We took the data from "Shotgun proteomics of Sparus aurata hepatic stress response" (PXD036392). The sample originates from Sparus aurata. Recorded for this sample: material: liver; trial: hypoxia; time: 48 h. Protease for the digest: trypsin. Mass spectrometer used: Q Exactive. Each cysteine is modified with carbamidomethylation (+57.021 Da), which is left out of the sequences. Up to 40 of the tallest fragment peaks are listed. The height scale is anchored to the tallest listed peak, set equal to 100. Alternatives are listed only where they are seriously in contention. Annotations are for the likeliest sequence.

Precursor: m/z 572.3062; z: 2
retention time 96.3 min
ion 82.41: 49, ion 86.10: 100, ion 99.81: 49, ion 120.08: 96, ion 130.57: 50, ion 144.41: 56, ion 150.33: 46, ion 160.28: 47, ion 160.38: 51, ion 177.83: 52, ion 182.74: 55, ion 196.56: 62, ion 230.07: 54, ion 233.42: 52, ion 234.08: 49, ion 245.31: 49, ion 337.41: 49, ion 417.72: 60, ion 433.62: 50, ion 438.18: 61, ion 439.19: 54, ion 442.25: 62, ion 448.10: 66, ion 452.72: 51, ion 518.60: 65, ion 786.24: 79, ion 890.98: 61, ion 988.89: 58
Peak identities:
438.18,b3 +HWN
86.10,immonium L/I
120.08,immonium F
ID: HWNFLLGTR [60%]; else something unlisted [40%]
Precursor neutral mass: 1142.598 Da